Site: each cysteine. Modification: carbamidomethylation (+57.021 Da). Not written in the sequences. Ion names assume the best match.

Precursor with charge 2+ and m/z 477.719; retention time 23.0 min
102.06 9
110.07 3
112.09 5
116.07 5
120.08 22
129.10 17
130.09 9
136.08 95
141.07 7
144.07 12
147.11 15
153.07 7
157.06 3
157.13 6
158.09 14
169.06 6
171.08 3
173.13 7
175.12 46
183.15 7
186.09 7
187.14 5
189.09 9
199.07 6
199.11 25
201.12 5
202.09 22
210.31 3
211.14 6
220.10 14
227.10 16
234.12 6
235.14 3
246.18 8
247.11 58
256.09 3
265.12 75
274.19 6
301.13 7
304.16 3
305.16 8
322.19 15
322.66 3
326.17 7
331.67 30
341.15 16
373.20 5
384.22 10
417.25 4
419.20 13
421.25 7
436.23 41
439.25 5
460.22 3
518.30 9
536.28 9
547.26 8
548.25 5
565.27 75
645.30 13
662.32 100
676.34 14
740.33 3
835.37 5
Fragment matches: 175.12 y1; 322.19 y2; 436.23 y3; 565.27 y4; 662.32 y5; 331.67 y5^2; 158.09 y1-17; 305.16 y2-17; 419.20 y3-17; 547.26 y4-18; 548.25 y4-17; 645.30 y5-17; 322.66 y5-18^2; 102.06 a1; 265.12 a2; 199.11 PE-28 internal; 227.10 PE internal; 341.15 PEN internal; 112.09 R-17 immonium; 120.08 F immonium; 136.08 Y immonium
Match: EYPENFR
Certainty: 98%
PTMs: none; Elemental formula: C43H59N11O14; Theoretical neutral mass: 953.4243 Da; Cleavages seen: 5 of 6; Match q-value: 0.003; From protein: ferredoxin--NADP(+) reductase (PHATRDRAFT_23717, B7GCT8); Location: 249-255; Precursor neutral mass: 953.423 Da; Order not shown by the fragments: E1-Y2

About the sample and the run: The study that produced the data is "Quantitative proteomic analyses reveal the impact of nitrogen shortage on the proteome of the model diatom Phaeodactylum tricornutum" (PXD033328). The sample material stems from Phaeodactylum tricornutum. Sample details: strain: Pt1 CCMP2561; material: cells; time: 7 days. The sample was digested using trypsin. The fragmentation method was HCD, and the measurements were made on Q Exactive HF.